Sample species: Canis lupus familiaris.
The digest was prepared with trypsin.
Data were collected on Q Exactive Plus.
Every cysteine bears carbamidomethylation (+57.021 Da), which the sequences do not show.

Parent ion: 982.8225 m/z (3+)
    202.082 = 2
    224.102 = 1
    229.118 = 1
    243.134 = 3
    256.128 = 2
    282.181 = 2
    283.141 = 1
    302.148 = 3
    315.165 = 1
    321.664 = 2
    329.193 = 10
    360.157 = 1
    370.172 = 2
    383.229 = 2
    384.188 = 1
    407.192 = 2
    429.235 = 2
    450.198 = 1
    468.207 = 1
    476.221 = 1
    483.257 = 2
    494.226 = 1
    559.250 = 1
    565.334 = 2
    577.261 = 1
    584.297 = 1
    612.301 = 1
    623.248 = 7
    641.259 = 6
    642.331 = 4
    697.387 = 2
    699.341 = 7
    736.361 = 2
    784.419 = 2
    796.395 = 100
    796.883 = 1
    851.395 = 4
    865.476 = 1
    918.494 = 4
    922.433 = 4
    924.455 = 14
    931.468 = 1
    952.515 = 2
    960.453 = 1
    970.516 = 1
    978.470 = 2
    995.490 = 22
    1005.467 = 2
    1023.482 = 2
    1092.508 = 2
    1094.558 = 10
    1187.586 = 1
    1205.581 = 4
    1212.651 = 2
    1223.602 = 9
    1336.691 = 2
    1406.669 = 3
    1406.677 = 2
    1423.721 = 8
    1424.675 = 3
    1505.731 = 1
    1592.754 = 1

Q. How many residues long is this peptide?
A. The peptide has 29 residues.

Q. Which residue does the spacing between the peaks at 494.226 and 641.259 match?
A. gap=147.033; residue=methionine (M) with oxidation; residue mass=147.035

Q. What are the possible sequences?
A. ATFSSM(ox)PLATSINSVSLEVAQPGPSEGPR [99%]

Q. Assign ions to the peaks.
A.
ion	m/z
int(NS)	202.082
int(EV)	229.118
int(LE)	243.134
int(PLA)	282.181
int(QPG)	283.141
b3-H2O	302.148
int(SIN)	315.165
y6^2	321.664
y3	329.193
int(PLAT)	383.229
b4	407.192
int(VSLE)	429.235
int(PGPSE)	468.207
b5	494.226
b6-CH4SO	577.261
y12^2	612.301
b6-H2O	623.248
b6	641.259
y7	699.341
y8	796.395
b8	851.395
b9	922.433
y9	924.455
y10-NH3	978.470
y10	995.490
b10-H2O	1005.467
b10	1023.482
b11-H2O	1092.508
y11	1094.558
b12-H2O	1205.581
b12	1223.602
y13	1336.691
b14-H2O	1406.669
y14	1423.721
b14	1424.675
b15-H2O	1505.731
b16-H2O	1592.754

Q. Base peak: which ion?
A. The peak at m/z 796.395 is assigned to y8, which represents the last 8 residues (PGPSEGPR), charge 1+.

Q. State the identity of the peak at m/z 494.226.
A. For m/z 494.226, the assignment is b5: the first 5 residues (ATFSS), charge 1+.

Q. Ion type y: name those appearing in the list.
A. y3, y6, y7, y8, y9, y10, y11, y12, y13 and y14.